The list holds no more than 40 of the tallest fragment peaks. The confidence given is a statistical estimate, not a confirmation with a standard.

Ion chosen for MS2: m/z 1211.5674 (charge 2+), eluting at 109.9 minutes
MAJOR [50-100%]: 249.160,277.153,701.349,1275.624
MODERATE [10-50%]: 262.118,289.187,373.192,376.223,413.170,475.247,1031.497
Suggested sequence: YIVFNFDTM[+15.9949]PFGATTPEADAAK
Estimated probability: 90%
Modified residues: oxidation on M9 | Molecular formula: C111H160N24O35S | Precursor error: +0.2 ppm | Intensity explained: 94% | Backbone bonds with an ion: 7 of 21 | Order not shown by the fragments: Y1-I2, F4-M9, P10-F11, G12-T15, P16-E17, A18-D19, A20-K22
Explained peaks: 289.187 is y3 | 475.247 is y5 | 701.349 is y7 | 1031.497 is y11 | 1275.624 is y13 | 277.153 is b2 | 376.223 is b3 | 249.160 is a2 | 262.118 is internal FN

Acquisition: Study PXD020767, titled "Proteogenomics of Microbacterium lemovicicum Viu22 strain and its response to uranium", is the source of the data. organism=Microbacterium sp. LEw-1055. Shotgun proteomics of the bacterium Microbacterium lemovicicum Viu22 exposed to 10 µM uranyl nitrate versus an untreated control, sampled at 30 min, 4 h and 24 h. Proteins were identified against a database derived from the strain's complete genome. The sample: strain: Viu22. The peptides result from digestion with trypsin. Mass spectrometer used: Q Exactive HF.